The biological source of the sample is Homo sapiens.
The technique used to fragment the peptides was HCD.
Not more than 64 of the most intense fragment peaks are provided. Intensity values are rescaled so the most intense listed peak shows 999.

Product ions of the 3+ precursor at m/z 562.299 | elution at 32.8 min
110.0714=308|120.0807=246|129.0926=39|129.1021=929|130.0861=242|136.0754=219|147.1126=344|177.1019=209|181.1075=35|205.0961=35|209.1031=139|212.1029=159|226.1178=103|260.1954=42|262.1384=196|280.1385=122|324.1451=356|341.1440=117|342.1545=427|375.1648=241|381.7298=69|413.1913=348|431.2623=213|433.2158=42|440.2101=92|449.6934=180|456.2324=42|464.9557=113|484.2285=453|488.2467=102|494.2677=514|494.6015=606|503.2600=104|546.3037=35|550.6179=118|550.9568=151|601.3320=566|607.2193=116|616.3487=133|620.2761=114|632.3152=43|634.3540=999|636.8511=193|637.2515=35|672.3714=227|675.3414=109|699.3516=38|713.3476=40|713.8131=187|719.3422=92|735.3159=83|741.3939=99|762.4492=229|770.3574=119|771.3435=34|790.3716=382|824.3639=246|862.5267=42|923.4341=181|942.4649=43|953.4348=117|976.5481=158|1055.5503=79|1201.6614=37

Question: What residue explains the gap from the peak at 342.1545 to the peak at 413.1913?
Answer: The peaks are 71.0368 apart, matching alanine (A) with residue mass 71.0371.

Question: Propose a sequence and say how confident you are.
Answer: GFHAAPQDVKPNYLK (prob. 99%)

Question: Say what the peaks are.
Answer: [(147.11, "y1"), (260.20, "y2"), (634.35, "y5"), (762.45, "y6"), (381.73, "y6^2+"), (431.26, "y7^2+"), (976.55, "y8"), (1201.66, "y10"), (601.33, "y10^2+"), (636.85, "y11^2+"), (672.37, "y12^2+"), (494.27, "y13^3+"), (205.10, "b2"), (342.15, "b3"), (413.19, "b4"), (484.23, "b5"), (824.36, "b8"), (923.43, "b9"), (713.35, "b13^2+"), (129.10, "y1-18"), (130.09, "y1-17"), (324.15, "b3-18"), (177.10, "a2"), (456.23, "a5"), (181.11, "internal-HA-28"), (209.10, "internal-HA"), (212.10, "internal-PN"), (226.12, "internal-PQ"), (280.14, "internal-HAA"), (341.14, "internal-PQD"), (375.16, "internal-PNY"), (440.21, "internal-PQDV"), (488.25, "internal-PNYL"), (503.26, "internal-KPNY"), (110.07, "imm(H)"), (120.08, "imm(F)"), (136.08, "imm(Y)"), (494.60, "y13^3+ isotope")]